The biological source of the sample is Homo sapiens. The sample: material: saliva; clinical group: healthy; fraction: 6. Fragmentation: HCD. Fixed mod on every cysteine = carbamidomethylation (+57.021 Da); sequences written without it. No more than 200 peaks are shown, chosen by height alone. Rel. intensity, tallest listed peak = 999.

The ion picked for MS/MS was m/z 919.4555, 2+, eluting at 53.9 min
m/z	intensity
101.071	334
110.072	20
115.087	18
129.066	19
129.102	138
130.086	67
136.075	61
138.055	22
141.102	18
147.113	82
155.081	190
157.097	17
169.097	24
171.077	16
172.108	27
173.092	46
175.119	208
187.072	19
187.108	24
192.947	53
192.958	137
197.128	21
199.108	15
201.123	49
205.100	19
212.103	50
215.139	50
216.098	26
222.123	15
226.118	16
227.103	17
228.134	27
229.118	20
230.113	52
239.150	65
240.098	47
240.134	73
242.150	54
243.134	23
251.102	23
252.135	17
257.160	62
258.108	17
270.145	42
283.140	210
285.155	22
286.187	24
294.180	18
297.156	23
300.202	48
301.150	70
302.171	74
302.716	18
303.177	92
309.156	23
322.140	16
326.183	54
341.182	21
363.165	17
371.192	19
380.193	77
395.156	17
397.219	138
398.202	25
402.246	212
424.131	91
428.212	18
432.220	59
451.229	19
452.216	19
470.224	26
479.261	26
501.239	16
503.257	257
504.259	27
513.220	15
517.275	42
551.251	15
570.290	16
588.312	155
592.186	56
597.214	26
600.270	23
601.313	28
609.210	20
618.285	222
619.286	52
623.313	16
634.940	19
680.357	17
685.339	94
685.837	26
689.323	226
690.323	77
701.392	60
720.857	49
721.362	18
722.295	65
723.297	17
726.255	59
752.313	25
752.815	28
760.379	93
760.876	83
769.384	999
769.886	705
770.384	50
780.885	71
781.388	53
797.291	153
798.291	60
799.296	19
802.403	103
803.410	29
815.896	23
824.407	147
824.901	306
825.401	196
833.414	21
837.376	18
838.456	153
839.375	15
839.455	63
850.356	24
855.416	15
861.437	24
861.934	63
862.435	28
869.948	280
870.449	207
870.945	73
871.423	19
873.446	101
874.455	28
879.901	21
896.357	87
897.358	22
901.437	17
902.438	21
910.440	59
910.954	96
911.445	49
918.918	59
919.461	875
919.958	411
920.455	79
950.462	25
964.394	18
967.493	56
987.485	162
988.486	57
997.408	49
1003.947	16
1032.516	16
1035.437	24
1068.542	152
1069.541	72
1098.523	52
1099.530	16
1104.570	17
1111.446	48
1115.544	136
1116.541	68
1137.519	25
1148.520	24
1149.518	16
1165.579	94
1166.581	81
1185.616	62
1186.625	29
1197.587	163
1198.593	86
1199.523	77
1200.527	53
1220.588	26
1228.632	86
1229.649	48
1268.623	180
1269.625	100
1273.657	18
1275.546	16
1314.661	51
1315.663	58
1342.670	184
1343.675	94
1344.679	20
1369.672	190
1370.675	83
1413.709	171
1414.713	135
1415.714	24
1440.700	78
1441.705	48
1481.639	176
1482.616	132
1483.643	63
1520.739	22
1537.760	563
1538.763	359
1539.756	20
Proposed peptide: ATQPATAETQ(deam)HIADQVR
How sure: confident
Formula: C76H124N24O29 | Calculated monoisotopic mass: 1836.8966 Da | Precursor error: -0.1 ppm | Cleavages seen: 14 of 16 | Protein: Cystatin-B (CSTB, P04080) | Protein's organism: Homo sapiens | Order taken from the database: A1-T2, Q15-V16
Fragment ions: 101.071 imm. Q; 110.072 imm. H; 141.102 int. PA-CO; 155.081 b2-H2O; 169.097 int. PA; 173.092 b2; 175.119 y1; 187.072 int. AD; 212.103 int. TQ-H2O; 226.118 int. QP; 228.134 int. QV; 230.113 int. TQ; 252.135 int. PAT-H2O; 257.160 y2-NH3; 270.145 int. PAT; 283.140 b3-H2O; 297.156 int. QPA; 301.150 b3; 341.182 int. PATA; 380.193 b4-H2O; 398.202 b4; 402.246 y3; 428.212 int. IADQ; 451.229 b5-H2O; 452.216 b5-NH3; 470.224 int. PATAE; 517.275 y4; 570.290 b6; 588.312 y5; 623.313 b7-H2O; 685.339 y12 2+; 685.837 y12 2+ M+1; 701.392 y6; 720.857 y13 2+; 721.362 y13 2+ M+1; 760.379 y14-H2O 2+; 760.876 y14-H2O 2+ M+1; 769.384 y14 2+; 769.886 y14 2+ M+1; 770.384 y14 2+ M+2; 824.407 y15-H2O 2+; 824.901 y15-NH3 2+; 825.401 y15-NH3 2+ M+1; 833.414 y15 2+; 838.456 y7; 839.455 y7 M+1; 871.423 b9; 919.461 prec 2+; 919.958 prec 2+ M+1; 920.455 prec 2+ M+2; 950.462 y8-NH3; 967.493 y8; 1068.542 y9; 1069.541 y9 M+1; 1137.519 b11; 1197.587 y10; 1198.593 y10 M+1; 1268.623 y11; 1269.625 y11 M+1; 1369.672 y12; 1370.675 y12 M+1; 1440.700 y13; 1441.705 y13 M+1; 1520.739 y14-NH3; 1537.760 y14; 1538.763 y14 M+1; 1539.756 y14 M+2